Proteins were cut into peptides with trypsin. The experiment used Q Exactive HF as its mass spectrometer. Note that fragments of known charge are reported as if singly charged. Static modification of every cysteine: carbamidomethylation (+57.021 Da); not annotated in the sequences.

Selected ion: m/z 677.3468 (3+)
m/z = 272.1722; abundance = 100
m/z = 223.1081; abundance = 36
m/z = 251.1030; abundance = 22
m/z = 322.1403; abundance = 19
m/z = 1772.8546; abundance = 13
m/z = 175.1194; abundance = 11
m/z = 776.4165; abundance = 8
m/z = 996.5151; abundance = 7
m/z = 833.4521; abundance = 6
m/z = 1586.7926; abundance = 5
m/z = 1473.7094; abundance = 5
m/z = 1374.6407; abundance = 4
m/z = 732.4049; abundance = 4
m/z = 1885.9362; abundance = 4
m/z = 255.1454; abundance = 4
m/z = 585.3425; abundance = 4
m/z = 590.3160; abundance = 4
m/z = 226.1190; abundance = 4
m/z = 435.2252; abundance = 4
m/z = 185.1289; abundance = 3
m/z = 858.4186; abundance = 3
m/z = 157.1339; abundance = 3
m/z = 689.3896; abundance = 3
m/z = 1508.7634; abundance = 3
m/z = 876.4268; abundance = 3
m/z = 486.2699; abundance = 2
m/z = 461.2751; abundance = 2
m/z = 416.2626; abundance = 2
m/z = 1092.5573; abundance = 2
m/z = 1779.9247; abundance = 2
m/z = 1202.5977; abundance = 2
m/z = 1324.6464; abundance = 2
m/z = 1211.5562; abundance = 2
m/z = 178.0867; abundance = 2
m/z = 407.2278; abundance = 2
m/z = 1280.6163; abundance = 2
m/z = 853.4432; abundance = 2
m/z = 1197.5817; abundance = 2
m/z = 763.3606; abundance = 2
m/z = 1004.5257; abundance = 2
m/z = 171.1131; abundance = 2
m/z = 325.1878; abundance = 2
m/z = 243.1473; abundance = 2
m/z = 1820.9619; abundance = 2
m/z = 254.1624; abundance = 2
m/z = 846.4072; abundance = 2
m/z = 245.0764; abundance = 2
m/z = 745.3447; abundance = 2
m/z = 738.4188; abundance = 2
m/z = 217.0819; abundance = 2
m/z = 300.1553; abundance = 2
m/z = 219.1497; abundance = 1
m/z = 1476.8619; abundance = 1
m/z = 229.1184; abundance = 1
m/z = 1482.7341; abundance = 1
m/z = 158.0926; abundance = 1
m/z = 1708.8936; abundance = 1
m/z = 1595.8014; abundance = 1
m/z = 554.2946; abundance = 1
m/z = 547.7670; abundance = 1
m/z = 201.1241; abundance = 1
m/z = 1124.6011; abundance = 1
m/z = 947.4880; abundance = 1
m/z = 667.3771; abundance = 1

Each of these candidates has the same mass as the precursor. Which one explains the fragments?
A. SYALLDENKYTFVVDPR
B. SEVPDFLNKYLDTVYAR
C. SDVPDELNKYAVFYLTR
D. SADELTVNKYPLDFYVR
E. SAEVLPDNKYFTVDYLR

A - SYALLDENKYTFVVDPR. Totals of matched b and y ions: 15 for A, 2 for B, 1 for C, 1 for D and 1 for E.

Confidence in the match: 0.99
Peak identities: 157.13 [int AL-CO], 158.09 [y1-NH3], 175.12 [y1], 185.13 [int AL], 201.12 [int LD-CO], 217.08 [int DE-CO], 223.11 [a2], 229.12 [int LD], 243.15 [int NK], 245.08 [int DE], 251.10 [b2], 254.16 [y2-H2O], 255.15 [y2-NH3], 272.17 [y2], 322.14 [b3], 407.23 [a4], 435.23 [b4], 461.28 [int YALL], 486.27 [y4], 554.29 [y9-NH3++], 585.34 [y5], 732.40 [y6], 833.45 [y7], 996.52 [y8], 1197.58 [b10], 1280.62 [b11-H2O], 1482.73 [y12], 1595.80 [y13], 1708.89 [y14], 1779.92 [y15]